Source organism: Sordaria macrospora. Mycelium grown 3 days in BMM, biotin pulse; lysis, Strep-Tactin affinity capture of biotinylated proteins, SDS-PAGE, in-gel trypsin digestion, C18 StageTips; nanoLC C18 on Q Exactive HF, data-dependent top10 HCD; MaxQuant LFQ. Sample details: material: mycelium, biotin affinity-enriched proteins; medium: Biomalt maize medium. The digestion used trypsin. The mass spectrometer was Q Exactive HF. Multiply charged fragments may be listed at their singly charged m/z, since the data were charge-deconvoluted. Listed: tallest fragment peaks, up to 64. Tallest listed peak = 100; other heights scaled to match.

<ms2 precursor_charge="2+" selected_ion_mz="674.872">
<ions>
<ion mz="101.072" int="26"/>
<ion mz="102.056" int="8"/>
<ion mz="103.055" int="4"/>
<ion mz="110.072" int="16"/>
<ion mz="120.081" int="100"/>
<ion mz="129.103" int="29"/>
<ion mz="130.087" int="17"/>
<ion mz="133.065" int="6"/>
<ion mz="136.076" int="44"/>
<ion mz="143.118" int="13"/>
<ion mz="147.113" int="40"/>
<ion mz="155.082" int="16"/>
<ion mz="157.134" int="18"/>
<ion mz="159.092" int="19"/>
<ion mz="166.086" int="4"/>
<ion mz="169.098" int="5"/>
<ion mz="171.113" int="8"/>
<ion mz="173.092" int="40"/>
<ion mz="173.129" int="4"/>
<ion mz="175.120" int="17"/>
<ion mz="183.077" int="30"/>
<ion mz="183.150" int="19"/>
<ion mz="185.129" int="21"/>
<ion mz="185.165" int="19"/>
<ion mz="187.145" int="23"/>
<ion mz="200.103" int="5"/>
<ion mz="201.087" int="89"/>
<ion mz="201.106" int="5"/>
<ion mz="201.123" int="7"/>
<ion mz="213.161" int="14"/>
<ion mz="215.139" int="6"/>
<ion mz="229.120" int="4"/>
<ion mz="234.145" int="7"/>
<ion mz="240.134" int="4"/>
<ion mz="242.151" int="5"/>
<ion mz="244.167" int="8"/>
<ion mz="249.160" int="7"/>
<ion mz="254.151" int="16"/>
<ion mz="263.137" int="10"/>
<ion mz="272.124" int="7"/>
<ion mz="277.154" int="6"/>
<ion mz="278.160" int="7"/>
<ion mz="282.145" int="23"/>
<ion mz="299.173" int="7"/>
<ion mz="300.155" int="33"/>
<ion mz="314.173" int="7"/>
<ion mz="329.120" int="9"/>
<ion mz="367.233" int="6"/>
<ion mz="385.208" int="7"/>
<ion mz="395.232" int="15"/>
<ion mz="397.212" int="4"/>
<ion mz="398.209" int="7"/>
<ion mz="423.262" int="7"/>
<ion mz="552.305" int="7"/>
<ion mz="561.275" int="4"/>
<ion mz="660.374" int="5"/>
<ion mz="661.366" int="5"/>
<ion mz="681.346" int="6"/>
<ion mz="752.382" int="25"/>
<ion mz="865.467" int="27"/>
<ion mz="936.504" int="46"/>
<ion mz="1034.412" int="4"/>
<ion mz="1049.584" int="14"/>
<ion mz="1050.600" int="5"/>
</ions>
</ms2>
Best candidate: EAVLALAEEYLK
Confidence: 0.99
Formula: C62H101N13O20 | Protein match: NMDA receptor-regulated protein 1 (SMACR_03026, A0A8S8ZTY5) | Protein positions: 339-350 | Protein's organism: Sordaria macrospora | Observed mass: 1347.729 Da | Order not shown by the fragments: E1-A2, Y10-L11
Identified fragments: y1 147.113 | y3 423.262 | y4 552.305 | y5 681.346 | y6 752.382 | y7 865.467 | y8 936.504 | y9 1049.584 | b2 201.087 | b3 300.155 | y1-H2O 129.103 | y1-NH3 130.087 | b2-H2O 183.077 | b3-H2O 282.145 | b4-H2O 395.232 | a1 102.056 | a2 173.092 | int AV-CO 143.118 | int LA-CO 157.134 | int AV 171.113 | int LA 185.129 | int VL-CO 185.165 | int VL 213.161 | int YL-CO 249.160 | int YL 277.154 | int LAE 314.173 | int ALAE 385.208 | imm Y 136.076